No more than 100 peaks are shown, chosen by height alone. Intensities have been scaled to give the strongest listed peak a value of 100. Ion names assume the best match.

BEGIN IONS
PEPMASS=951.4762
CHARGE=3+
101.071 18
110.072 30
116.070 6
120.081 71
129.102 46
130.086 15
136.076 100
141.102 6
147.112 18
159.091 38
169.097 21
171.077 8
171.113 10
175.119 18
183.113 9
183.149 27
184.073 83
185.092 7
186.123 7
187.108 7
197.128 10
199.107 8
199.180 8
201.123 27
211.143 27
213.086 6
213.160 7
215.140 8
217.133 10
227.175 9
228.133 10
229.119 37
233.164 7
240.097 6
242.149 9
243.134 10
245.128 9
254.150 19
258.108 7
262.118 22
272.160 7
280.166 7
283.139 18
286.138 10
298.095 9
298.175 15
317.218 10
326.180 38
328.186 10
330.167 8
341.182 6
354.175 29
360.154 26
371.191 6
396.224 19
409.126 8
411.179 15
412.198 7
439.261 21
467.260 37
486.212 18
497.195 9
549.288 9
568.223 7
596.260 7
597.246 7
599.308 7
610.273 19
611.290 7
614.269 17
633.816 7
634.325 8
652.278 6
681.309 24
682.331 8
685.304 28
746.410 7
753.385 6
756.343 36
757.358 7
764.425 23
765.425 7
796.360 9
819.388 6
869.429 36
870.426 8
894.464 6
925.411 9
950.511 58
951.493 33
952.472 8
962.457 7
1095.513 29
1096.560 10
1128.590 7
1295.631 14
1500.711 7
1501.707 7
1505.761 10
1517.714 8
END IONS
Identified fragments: 326.180 is y3+ +HIG | 486.212 is y4+ +C(+57.02) | 614.269 is y5+ +Q | 685.304 is y6+ +A | 756.343 is y7+ +A | 869.429 is y8+ +L | 169.097 is b2+ +AP | 354.175 is b4+ +AN | 467.260 is b5+ +L | 764.425 is b8+ +PSI | 1096.560 is b11+ +FNA | 1500.711 is b15+ | 171.113 is y2-H2O+ | 597.246 is y5-NH3+ | 819.388 is y15-H2O++ | 962.457 is y18-H2O++ | 634.325 is b7-NH3+ | 746.410 is b8-H2O+ | 894.464 is b9-NH3+ | 141.102 is a2+ | 439.261 is a5+ | 280.166 is int LPS-H2O | 283.139 is int PAN | 298.175 is int LPS | 330.167 is int TDI | 371.191 is int IEQ | 396.224 is int PANL | 411.179 is int C(+57.02)HI | 101.071 is Imm-Q | 110.072 is Imm-H | 120.081 is Imm-F | 765.425 is b8+ M+1 | 870.426 is y8+ M+1 | 1501.707 is b15+ M+1
Peptide candidates: {"APANLPSIFNATSTDIEQLLAAQC(+57.02)HIG": "90%"}
PTMs: carbamidomethylation on C24
Elemental formula: C124H198N34O41S
Theoretical neutral mass: 2851.4174 Da
Precursor mass error: -3.7 ppm
Observed mass: 2851.407 Da
Termini: one end was not made by the enzyme

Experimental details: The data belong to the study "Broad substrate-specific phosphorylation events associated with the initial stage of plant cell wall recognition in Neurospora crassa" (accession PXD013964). Source species: Neurospora crassa. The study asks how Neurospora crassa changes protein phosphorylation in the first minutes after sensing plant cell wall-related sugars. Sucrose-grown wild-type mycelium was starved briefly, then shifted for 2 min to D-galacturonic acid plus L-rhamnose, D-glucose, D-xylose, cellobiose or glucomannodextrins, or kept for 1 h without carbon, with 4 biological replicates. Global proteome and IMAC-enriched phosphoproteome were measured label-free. The sample: strain: FGSC 2489; genotype: wild type; medium: Vogel's salts, pre-grown on 2% sucrose; treatment: glucomannodextrins; dose: 2 mM; time: 2 minute. The enzyme used for digestion was trypsin. Instrument for these spectra: Q Exactive.